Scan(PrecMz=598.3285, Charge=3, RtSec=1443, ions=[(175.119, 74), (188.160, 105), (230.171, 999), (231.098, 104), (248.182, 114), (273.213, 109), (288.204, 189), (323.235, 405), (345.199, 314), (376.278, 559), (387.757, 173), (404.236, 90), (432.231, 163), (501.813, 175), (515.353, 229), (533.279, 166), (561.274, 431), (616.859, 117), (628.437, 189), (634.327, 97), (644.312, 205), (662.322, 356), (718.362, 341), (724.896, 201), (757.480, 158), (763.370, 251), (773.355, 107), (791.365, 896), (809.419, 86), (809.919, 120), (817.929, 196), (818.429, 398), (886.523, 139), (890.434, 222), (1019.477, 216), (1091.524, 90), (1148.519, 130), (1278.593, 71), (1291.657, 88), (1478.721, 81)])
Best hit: (+229.16)-DSETEVEELRK(+229.16)
Posterior probability: 99%
Modifications: a TMT 6/10/11-plex tag on the N-terminus and a TMT 6/10/11-plex tag on K11
Formula: C70[13C]8H131N17[15N]2O28
Theoretical neutral mass: 1791.9620 Da
Precursor mass error: +0.9 ppm
Matched intensity: 77%
Bond coverage: 9 of 10
Source protein: Oxidation resistance protein 1 (Oxr1, Q4V8B0)
Position in protein: 487-497
Organism: Rattus norvegicus
Measured neutral mass: 1791.964 Da
Annotated peaks:
  230.171 whole tag
  791.365 b(5)
  376.278 y(1)
  561.274 b(3)
  323.235 y(3)++
  662.322 b(4)
  345.199 b(1)
  763.370 a(5)
  515.353 y(2)-NH3
  890.434 b(6)
  1019.477 b(7)
  644.312 b(4)-H2O
  724.896 y(10)++
  628.437 y(3)-NH3
  501.813 y(6)++
  387.757 y(4)++
  533.279 a(3)
  432.231 b(2)
  757.480 y(4)-NH3
  886.523 y(5)-NH3
  1148.519 b(8)
  616.859 y(8)++
  773.355 b(5)-H2O
  231.098 internal ET
  634.327 a(4)
  404.236 a(2)

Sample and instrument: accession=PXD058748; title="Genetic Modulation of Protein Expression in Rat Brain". This sample is of Rattus norvegicus origin. Conditions of this sample: material: whole brain. The sample was digested using trypsin. The spectra come from Orbitrap Fusion, and fragmentation was by HCD.